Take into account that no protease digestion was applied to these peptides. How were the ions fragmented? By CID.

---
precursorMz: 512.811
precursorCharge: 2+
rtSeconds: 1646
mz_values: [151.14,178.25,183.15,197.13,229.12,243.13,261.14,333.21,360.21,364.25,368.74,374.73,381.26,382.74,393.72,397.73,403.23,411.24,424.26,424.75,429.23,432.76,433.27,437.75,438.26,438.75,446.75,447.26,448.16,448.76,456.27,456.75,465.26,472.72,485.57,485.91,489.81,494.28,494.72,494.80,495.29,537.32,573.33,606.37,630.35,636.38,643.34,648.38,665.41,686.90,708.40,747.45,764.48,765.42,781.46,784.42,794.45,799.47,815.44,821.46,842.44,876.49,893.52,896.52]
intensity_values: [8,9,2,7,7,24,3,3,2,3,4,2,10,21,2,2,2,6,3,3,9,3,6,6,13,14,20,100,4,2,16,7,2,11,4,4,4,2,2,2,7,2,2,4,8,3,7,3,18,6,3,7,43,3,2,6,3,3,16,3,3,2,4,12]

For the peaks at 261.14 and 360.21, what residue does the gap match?
A gap of 99.07 fits valine (V), residue mass 99.07.

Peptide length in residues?
9 residues in total.

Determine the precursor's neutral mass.
1023.607 Da. Working: subtract the proton mass 1.00728 from the m/z, then multiply by 2.

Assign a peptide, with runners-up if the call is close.
KPRSPVVEL
Assignment confidence: 0.99

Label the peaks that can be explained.
447.26 -> b8 2+; 764.48 -> b7; 243.13 -> y2-H2O; 382.74 -> b7 2+; 665.41 -> b6; 438.75 -> b8-NH3 2+; 438.26 -> b8-H2O 2+; 896.52 -> y8; 197.13 -> int. PV; 229.12 -> int. VE; 747.45 -> b7-NH3; 893.52 -> b8; 636.38 -> int. PRSPVV; 364.25 -> b3-H2O; 333.21 -> b6 2+; 261.14 -> y2; 799.47 -> y7; 648.38 -> b6-NH3; 781.46 -> y7-H2O; 876.49 -> b8-NH3; 360.21 -> y3; 537.32 -> int. PRSPV

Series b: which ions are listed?
b6, b7 and b8.